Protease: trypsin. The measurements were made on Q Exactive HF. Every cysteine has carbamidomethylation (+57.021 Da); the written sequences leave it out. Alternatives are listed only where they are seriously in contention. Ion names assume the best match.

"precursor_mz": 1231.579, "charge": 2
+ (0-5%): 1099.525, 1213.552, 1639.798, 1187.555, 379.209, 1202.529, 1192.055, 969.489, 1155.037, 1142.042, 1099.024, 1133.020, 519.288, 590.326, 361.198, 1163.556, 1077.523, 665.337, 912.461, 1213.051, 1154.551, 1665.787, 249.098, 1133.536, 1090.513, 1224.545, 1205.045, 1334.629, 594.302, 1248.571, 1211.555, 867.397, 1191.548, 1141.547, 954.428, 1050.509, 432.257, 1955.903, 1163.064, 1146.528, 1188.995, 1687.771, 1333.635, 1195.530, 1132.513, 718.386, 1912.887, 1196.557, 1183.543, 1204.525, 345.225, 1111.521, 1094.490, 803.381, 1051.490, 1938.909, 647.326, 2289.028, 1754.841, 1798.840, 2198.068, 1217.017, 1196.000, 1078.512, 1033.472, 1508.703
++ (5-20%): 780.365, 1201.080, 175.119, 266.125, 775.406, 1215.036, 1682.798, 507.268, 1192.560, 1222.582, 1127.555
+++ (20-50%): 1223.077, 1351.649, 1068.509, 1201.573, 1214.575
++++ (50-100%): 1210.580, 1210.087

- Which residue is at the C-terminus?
  Arginine, written R.

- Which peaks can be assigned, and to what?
  - y1, 175.119
- b2-17, 249.098
- b2, 266.125
- y3, 345.225
- b3-18, 361.198
- b3, 379.209
- y4, 432.257
- b4, 507.268
- y5, 519.288
- y6, 590.326
- b5, 594.302
- b6-18, 647.326
- b6, 665.337
- y7, 718.386
- y8, 775.406
- b7, 780.365
- b8, 867.397
- y9, 912.461
- b9, 954.428
- y10, 969.489
- y21-18(2+), 1033.472
- y22-17(2+), 1090.513
- b10-17, 1094.490
- y22(2+), 1099.024
- y22(2+)+i, 1099.525
- b10, 1111.521
- y12, 1127.555
- precursor-18(2+), 1222.582
- precursor-17(2+), 1223.077
- b11, 1248.571
- y14-18, 1333.635
- y14-17, 1334.629
- y14, 1351.649
- y17, 1682.798
- y20, 1955.903

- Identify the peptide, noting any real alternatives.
  HQLQSADSSR(+0.98)HSGTGHGQASSAVR, 90%

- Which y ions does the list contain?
  y1, y3, y4, y5, y6, y7, y8, y9, y10, y12, y14, y17, y20 and y22.

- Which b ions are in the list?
  b2, b3, b4, b5, b6, b7, b8, b9, b10 and b11.